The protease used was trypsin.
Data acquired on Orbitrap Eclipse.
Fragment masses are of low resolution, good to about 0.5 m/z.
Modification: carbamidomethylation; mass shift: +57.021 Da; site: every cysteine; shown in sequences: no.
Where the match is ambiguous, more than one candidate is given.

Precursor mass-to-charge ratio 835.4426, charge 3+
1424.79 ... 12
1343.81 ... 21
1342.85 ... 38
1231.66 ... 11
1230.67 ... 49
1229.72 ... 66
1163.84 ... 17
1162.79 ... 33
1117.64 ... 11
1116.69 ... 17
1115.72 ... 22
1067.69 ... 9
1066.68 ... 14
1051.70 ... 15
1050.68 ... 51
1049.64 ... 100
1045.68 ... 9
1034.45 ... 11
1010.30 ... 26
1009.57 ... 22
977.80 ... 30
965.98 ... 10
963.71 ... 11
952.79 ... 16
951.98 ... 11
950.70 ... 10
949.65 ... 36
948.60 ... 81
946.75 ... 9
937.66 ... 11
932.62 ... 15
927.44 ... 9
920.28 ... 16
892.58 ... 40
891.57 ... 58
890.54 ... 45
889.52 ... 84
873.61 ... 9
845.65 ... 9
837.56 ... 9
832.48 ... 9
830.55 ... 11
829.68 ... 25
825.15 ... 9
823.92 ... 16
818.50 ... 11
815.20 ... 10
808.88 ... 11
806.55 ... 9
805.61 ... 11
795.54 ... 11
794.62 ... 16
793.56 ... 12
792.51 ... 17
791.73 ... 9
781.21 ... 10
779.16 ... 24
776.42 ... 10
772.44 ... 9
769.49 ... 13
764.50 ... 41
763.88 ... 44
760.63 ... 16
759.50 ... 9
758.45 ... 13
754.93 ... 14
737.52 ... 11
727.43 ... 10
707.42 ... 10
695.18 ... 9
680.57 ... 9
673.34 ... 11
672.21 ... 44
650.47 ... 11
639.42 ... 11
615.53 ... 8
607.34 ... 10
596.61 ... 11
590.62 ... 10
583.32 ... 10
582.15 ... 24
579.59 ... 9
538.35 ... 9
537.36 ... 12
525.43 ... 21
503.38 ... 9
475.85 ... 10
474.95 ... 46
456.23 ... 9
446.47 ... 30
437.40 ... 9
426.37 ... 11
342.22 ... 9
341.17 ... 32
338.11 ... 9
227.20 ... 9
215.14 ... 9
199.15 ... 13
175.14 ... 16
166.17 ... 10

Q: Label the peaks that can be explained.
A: 1049.64 y(10), 889.52 b(8), 948.60 y(9), 1229.72 b(11), 891.57 y(8), 1050.68 y(10) iso1, 1230.67 b(11) iso1, 474.95 y(9)²⁺, 890.54 b(8) iso1, 672.21 b(12)²⁺, 892.58 y(8) iso1, 1342.85 b(12), 949.65 y(9) iso1, 1162.79 y(11), 446.47 y(8)²⁺, 829.68 p-H2O³⁺, 582.15 y(11)²⁺, 779.16 b(14)²⁺, 1115.72 b(10), 1343.81 b(12) iso1, 525.43 y(10)²⁺, 1116.69 b(10) iso1, 1163.84 y(11) iso1, 794.62 y(7), 175.14 y(1), 650.47 y(5), 737.52 y(6), 808.88 y(15)²⁺, 503.38 y(4), 437.40 b(4), 615.53 b(11)²⁺

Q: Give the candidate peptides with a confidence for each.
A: [Gln->pyro-Glu]-QLIVDHAEPENILTGPGSFSIKR (prob. 0.99)